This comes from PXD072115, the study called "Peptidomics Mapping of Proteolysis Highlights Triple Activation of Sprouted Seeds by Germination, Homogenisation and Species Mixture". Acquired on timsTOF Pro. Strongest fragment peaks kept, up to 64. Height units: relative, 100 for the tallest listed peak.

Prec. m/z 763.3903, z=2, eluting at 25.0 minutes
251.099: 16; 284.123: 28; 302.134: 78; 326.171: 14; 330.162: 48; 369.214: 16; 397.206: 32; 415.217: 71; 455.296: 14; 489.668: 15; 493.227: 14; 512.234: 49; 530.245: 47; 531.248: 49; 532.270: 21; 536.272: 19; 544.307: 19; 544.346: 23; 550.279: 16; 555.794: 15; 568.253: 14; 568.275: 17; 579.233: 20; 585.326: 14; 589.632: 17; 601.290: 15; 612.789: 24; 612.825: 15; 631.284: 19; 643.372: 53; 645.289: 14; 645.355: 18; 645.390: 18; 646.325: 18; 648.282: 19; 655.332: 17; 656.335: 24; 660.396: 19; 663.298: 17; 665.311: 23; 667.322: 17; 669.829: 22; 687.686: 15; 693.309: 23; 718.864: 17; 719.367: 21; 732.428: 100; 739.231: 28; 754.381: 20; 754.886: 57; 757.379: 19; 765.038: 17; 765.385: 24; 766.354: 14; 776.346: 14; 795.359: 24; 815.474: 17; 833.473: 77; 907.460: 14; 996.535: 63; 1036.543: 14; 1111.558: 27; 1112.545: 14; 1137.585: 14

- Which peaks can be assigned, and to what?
  732.428 is y(8), 302.134 is b(3), 833.473 is y(9), 415.217 is b(4), 996.535 is y(10), 512.234 is b(5)-H2O, 330.162 is internal-TLD, 530.245 is b(5), 397.206 is b(4)-H2O, 284.123 is b(3)-H2O, 1111.558 is y(11), 612.789 is b(12)^2+, 693.309 is b(6), 544.346 is y(6), 665.311 is a(6), 719.367 is b(14)^2+ iso1, 754.381 is prec-H2O^2+, 645.390 is y(7), 718.864 is b(14)^2+, 612.825 is y(12)^2+, 493.227 is internal-TLDY, 776.346 is b(7)-H2O

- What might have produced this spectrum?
  AETLDYTSTKGGIVA
Assignment confidence: 99%
Lower-ranked matches: none